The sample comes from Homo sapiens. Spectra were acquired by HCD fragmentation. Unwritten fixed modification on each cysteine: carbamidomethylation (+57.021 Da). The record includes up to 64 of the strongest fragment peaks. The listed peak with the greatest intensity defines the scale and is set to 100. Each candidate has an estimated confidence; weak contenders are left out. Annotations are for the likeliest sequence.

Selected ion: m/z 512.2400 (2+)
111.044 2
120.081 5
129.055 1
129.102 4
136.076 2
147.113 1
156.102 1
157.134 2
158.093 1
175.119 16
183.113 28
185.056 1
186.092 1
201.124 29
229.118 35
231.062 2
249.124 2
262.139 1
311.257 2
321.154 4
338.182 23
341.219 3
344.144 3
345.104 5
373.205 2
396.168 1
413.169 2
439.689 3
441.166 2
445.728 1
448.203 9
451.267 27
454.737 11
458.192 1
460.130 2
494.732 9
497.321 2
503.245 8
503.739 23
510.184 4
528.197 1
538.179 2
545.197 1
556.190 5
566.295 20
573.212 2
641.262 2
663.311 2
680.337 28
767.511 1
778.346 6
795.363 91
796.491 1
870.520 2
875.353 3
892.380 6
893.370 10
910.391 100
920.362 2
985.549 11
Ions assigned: 175.119 = y1 | 338.182 = y2 | 451.267 = y3 | 566.295 = y4 | 680.337 = y5 | 795.363 = y6 | 910.391 = y7 | 229.118 = b2 | 344.144 = b3 | 458.192 = b4 | 573.212 = b5 | 158.093 = y1-NH3 | 321.154 = y2-NH3 | 663.311 = y5-NH3 | 892.380 = y7-H2O | 893.370 = y7-NH3 | 441.166 = b4-NH3 | 556.190 = b5-NH3 | 201.124 = a2 | 231.062 = internal DD | 345.104 = internal DDN | 460.130 = internal DDND | 136.076 = Y immonium
Rank 1: IDDNDLYR
Estimated confidence: 99%
Formula: C43H66N12O17
Theoretical neutral mass: 1022.4669 Da
Error: -1.4 ppm
Matched intensity: 72%
Measured neutral mass: 1022.465 Da